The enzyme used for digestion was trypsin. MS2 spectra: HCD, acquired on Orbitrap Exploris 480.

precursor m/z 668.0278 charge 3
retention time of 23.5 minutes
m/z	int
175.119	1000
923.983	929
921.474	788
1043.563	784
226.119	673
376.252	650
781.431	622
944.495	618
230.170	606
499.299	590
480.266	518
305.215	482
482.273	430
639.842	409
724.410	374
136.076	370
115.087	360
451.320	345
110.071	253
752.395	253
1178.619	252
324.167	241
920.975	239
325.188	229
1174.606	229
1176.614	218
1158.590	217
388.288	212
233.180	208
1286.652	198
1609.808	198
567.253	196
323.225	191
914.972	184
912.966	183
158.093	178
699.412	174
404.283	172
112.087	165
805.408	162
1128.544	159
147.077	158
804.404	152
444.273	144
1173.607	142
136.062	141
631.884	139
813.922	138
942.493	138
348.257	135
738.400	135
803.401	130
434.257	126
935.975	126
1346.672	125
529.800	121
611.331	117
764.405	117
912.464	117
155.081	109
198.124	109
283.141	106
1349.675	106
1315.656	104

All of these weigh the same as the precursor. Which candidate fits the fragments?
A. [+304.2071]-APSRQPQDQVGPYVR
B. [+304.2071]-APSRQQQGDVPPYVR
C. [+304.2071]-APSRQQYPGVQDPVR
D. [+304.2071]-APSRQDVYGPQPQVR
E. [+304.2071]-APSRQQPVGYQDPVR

D. How many b and y ions match? 5 for A, 5 for B, 5 for C, 15 for D and 5 for E.

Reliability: near certain
Peak annotations: 112.087 imm. R-NH3; 136.076 imm. Y; 155.081 internal GP; 158.093 y1-NH3; 175.119 y1; 198.124 internal PQ-CO; 226.119 internal PQ; 283.141 internal GPQ; 305.215 whole tag; 325.188 internal PQV; 348.257 a1; 376.252 b1; 480.266 b6 2+; 482.273 y4-NH3; 499.299 y4; 529.800 b7 2+; 611.331 b8 2+; 639.842 b9 2+; 699.412 b4-NH3; 724.410 y6; 752.395 b11 2+; 764.405 y7-NH3; 781.431 y7; 805.408 y14-NH3 2+; 813.922 y14 2+; 942.493 b6-NH3; 944.495 y8; 1043.563 y9; 1158.590 y10; 1286.652 y11; 1609.808 y14-NH3